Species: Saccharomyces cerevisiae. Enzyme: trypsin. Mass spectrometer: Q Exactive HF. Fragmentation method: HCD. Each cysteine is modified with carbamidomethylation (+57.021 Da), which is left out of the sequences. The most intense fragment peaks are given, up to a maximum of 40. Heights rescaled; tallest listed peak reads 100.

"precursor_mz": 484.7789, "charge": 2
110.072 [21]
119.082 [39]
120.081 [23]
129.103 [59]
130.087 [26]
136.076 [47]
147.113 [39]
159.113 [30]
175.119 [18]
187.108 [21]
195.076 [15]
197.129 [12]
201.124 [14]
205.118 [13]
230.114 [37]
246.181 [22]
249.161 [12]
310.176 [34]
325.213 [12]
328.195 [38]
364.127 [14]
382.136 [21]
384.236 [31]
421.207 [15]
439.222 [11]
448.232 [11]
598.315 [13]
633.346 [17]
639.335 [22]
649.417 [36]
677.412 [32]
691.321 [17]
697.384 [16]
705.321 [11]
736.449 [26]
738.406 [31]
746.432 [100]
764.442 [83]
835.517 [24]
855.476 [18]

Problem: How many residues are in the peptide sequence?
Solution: The peptide has 9 residues.

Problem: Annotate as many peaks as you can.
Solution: y2 +VS = 205.12, y8 = 855.48, b3 +INR = 384.24, b6 +PPV = 677.41, b7 +S = 764.44, y2-H2O = 187.11, b7-H2O = 746.43, a6 = 649.42, a7 = 736.45

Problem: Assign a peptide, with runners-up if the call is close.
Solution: INRPPVSVS
Estimated confidence: very strong
Other contenders: none found